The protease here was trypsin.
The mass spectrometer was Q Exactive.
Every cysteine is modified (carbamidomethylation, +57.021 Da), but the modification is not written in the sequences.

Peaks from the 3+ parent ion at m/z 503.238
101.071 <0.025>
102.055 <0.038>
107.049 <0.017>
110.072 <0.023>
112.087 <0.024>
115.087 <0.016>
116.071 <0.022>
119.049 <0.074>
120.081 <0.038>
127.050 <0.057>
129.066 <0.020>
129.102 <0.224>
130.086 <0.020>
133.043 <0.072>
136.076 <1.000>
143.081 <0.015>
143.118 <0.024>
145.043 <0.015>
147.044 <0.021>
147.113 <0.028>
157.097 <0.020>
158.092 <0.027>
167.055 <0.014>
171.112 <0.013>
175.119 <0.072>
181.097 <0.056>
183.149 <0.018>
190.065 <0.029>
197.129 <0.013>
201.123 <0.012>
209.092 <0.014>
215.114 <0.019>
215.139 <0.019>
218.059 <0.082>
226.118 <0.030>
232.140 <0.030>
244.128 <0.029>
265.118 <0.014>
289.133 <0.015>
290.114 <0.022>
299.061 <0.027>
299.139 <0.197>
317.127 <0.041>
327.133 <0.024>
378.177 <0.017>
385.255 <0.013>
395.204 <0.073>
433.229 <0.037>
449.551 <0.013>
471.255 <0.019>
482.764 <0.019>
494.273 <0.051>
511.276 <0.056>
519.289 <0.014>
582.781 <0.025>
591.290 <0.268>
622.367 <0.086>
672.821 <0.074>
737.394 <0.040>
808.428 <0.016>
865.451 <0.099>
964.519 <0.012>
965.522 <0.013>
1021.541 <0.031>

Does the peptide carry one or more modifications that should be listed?
None to report.

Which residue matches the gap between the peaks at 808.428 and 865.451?
The separation is 57.023, consistent with glycine (G) at residue mass 57.021.

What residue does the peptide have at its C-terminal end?
R, that is, arginine.

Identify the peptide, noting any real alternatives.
{"YYCGVGADKVYGR": "99%"}

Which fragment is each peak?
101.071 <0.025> int(GA-CO)
102.055 <0.038> none
107.049 <0.017> none
110.072 <0.023> none
112.087 <0.024> immonium R-NH3
115.087 <0.016> none
116.071 <0.022> none
119.049 <0.074> none
120.081 <0.038> none
127.050 <0.057> none
129.066 <0.020> int(GA)
129.102 <0.224> int(GV-CO)
130.086 <0.020> none
133.043 <0.072> immonium C(cam)
136.076 <1.000> immonium Y
143.081 <0.015> none
143.118 <0.024> none
145.043 <0.015> none
147.044 <0.021> none
147.113 <0.028> none
157.097 <0.020> int(GV)
158.092 <0.027> y1-NH3
167.055 <0.014> none
171.112 <0.013> none
175.119 <0.072> y1
181.097 <0.056> none
183.149 <0.018> none
190.065 <0.029> int(CG-CO)
197.129 <0.013> none
201.123 <0.012> none
209.092 <0.014> none
215.114 <0.019> y2-NH3
215.139 <0.019> none
218.059 <0.082> int(CG)
226.118 <0.030> none
232.140 <0.030> y2
244.128 <0.029> int(DK)
265.118 <0.014> none
289.133 <0.015> none
290.114 <0.022> none
299.061 <0.027> none
299.139 <0.197> a2
317.127 <0.041> int(CGV)
327.133 <0.024> b2
378.177 <0.017> y3-NH3
385.255 <0.013> none
395.204 <0.073> y3
433.229 <0.037> y8^2+
449.551 <0.013> none
471.255 <0.019> none
482.764 <0.019> y9^2+
494.273 <0.051> y4
511.276 <0.056> y10^2+
519.289 <0.014> none
582.781 <0.025> y11-NH3^2+
591.290 <0.268> y11^2+
622.367 <0.086> y5
672.821 <0.074> y12^2+
737.394 <0.040> y6
808.428 <0.016> y7
865.451 <0.099> y8
964.519 <0.012> y9
965.522 <0.013> y9 M+1
1021.541 <0.031> y10

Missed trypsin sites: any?
1 missed: after K9.

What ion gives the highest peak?
At m/z 136.076 the ion is immonium Y, which denotes the immonium ion of tyrosine.

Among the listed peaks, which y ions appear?
y1, y2, y3, y4, y5, y6, y7, y8, y9, y10, y11 and y12.

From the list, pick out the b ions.
b2.